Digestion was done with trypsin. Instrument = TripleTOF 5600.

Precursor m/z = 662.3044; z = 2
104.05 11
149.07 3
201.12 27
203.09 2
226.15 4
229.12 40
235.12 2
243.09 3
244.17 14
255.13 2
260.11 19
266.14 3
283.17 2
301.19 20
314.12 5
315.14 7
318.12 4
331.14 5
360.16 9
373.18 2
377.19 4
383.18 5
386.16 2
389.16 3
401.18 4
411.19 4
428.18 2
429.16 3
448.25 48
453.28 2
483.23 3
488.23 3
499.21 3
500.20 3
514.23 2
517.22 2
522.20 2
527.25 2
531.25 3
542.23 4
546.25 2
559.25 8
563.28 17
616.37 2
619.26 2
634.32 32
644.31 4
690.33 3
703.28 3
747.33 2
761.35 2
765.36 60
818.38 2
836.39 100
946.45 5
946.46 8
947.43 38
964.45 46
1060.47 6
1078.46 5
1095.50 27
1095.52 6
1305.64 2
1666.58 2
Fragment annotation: 244.17 is y2+ +PK | 301.19 is y3+ +G | 448.25 is y4+ +F | 563.28 is y5+ +D | 634.32 is y6+ +A | 765.36 is y7+ +M | 383.18 is y7++ | 836.39 is y8+ +A | 964.45 is y9+ +Q | 1095.50 is y10+ +M | 229.12 is b2+ +DL | 360.16 is b3+ +M | 559.25 is b5+ +QA | 546.25 is y5-NH3+ | 818.38 is y8-H2O+ | 946.45 is y9-H2O+ | 947.43 is y9-NH3+ | 1078.46 is y10-NH3+ | 542.23 is b5-NH3+ | 201.12 is a2+ | 203.09 is internal-AM | 260.11 is internal-MQ | 331.14 is internal-MQA | 104.05 is Imm-M
Matches: {"DLMQAMADFGPK": "99%"}
Modifications: none
Molecular formula: C57H90N14O18S2
Error: -4.3 ppm
Bonds covered: 9 of 11
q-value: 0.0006
Neutral mass: 1322.594 Da